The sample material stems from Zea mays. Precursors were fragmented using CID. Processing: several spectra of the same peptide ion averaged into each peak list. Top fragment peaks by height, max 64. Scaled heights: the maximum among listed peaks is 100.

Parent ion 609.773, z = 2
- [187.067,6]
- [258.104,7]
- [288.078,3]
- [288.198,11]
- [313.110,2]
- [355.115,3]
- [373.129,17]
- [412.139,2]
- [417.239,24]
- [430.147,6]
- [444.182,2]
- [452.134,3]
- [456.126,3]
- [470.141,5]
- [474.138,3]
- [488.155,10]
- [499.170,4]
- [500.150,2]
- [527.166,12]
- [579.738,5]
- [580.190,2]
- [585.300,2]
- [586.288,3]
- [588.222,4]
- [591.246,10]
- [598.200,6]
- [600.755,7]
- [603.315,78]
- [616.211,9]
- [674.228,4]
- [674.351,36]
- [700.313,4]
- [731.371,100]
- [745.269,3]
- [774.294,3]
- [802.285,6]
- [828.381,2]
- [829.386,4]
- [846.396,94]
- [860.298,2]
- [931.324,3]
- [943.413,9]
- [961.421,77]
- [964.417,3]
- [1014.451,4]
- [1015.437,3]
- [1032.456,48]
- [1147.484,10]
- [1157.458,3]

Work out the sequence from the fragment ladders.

Precursor m/z 609.773 at 2+ works out to 1217.531 Da neutral mass.

The y-ion series, read from the C-terminus, with a start of 19.018 (water plus a proton):
y2 288.198: +269.180 = perhaps L/I + R (order unknown)
y3 417.239: +129.041 = E
y4 603.315: +186.076 = W
y5 674.351: +71.036 = A
y6 731.371: +57.020 = G
y7 846.396: +115.025 = D
y8 961.421: +115.025 = D
y9 1032.456: +71.035 = A
y10 1147.484: +115.028 = D
From: last y ion; to: whole peptide (MH+); difference: 71.05 = A

The b-ion series, read from the N-terminus, with a start of 1.007 (one proton):
b(n) 187.067: +186.060 = perhaps W, or A + D, or E + G (order unknown)
b(n) 258.104: +71.037 = A
b(n) 373.129: +115.025 = D
b(n) 488.155: +115.026 = D
b(n) 616.211: +128.056 = perhaps Q, or A + G (order unknown)
b(n) 802.285: +186.074 = W
b(n) 931.324: +129.039 = E
From the last b ion to the whole peptide (MH+ - H2O): 269.20 = perhaps L/I + R (order unknown)

That gives ADADDGAWE{269.180}; these steps do not settle the rest.

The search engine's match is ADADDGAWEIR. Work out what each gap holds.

Gap 269.180 -> IR (269.185)
Total: 1217.531 Da calculated, 1217.531 Da from the precursor.

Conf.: very high
Fragment ions:
* 731.371 = y6
* 846.396 = y7
* 603.315 = y4
* 961.421 = y8
* 1032.456 = y9
* 674.351 = y5
* 417.239 = y3
* 373.129 = b4
* 527.166 = b6-H2O
* 288.198 = y2
* 1147.484 = y10
* 488.155 = b5
* 616.211 = b7
* 943.413 = y8-H2O
* 258.104 = b3
* 600.755 = precursor-H2O++
* 598.200 = b7-H2O
* 187.067 = b2
* 802.285 = b8
* 470.141 = b5-H2O
* 1014.451 = y9-H2O
* 588.222 = a7
* 288.078 = internal-DDG
* 931.324 = b9
* 1015.437 = y9-NH3
* 586.288 = y4-NH3
* 355.115 = b4-H2O
* 774.294 = a8
* 828.381 = y7-H2O
* 585.300 = y4-H2O
* 444.182 = internal-GAWE